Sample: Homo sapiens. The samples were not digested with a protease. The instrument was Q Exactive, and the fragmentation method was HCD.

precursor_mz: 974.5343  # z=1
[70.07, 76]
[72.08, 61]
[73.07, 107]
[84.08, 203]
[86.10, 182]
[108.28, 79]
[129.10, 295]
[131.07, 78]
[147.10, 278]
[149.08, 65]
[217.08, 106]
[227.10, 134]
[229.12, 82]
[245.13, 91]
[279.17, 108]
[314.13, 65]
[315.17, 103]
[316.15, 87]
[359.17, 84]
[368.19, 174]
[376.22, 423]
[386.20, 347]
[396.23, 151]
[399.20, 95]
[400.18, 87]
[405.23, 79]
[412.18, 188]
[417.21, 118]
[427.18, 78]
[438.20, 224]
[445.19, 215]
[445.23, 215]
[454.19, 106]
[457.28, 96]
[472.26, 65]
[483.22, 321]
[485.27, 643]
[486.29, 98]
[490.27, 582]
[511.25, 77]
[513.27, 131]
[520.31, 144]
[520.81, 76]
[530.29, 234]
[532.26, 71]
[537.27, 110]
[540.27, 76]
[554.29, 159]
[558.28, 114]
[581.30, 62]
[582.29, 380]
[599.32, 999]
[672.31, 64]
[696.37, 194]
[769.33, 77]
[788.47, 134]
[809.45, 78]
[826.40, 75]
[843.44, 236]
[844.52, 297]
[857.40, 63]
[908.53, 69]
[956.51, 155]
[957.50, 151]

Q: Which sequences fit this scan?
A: GEKAVNPFL
Chance of being right: 99%
Other contenders: nothing close

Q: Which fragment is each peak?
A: 70.07 (imm(P)) | 72.08 (imm(V)) | 84.08 (imm(K-NH3)) | 86.10 (imm(L/I)) | 245.13 (int PF) | 279.17 (y(2)) | 315.17 (b(3)) | 359.17 (int NPF) | 368.19 (b(4)-H2O) | 376.22 (y(3)) | 386.20 (b(4)) | 457.28 (a(5)) | 472.26 (y(4)-H2O) | 485.27 (b(5)) | 490.27 (y(4)) | 581.30 (b(6)-H2O) | 582.29 (b(6)-NH3) | 599.32 (b(6)) | 696.37 (b(7)) | 788.47 (y(7)) | 843.44 (b(8)) | 957.50 (precursor-NH3)

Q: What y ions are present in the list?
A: y2, y3, y4 and y7.

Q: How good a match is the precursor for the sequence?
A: Theory gives m/z 974.5306; the error is then +3.8 ppm.

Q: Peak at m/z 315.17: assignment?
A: The peak at m/z 315.17 is assigned to b(3), which represents the first 3 residues (GEK), charge 1+.